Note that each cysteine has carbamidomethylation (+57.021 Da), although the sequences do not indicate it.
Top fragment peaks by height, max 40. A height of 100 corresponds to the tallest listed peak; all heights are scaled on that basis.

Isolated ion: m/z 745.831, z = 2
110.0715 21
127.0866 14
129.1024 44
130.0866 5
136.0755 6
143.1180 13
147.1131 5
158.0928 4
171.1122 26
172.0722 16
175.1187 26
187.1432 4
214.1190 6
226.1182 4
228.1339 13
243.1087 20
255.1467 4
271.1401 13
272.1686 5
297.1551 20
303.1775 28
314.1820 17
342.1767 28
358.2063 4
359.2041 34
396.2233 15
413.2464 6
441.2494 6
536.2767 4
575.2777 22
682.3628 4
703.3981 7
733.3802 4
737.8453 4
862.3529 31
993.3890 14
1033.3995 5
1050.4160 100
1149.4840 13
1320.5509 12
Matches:
1) VAGNVGMDGDTDSPR, almost certain
Calculated mass: 1489.6467 Da | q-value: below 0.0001 | From protein: DMAP1-binding domain-containing protein (DPMN_172146, A0A9D4E2E3) | Protein positions: 212-226 | Protein's organism: Dreissena polymorpha | Neutral mass: 1489.647 Da
Matched peaks:
143.1180 a_2
158.0928 y_1-17
171.1122 b_2
172.0722 int GN
175.1187 y_1
214.1190 int NV
228.1339 b_3
243.1087 int AGN
255.1467 y_2-17
271.1401 int GNV
272.1686 y_2
314.1820 a_4
342.1767 b_4
359.2041 y_3
441.2494 b_5
575.2777 y_5
862.3529 y_8
993.3890 y_9
1050.4160 y_10
1149.4840 y_11
1320.5509 y_13

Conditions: Source species: Dreissena polymorpha. Digested with trypsin. Measured on Q Exactive.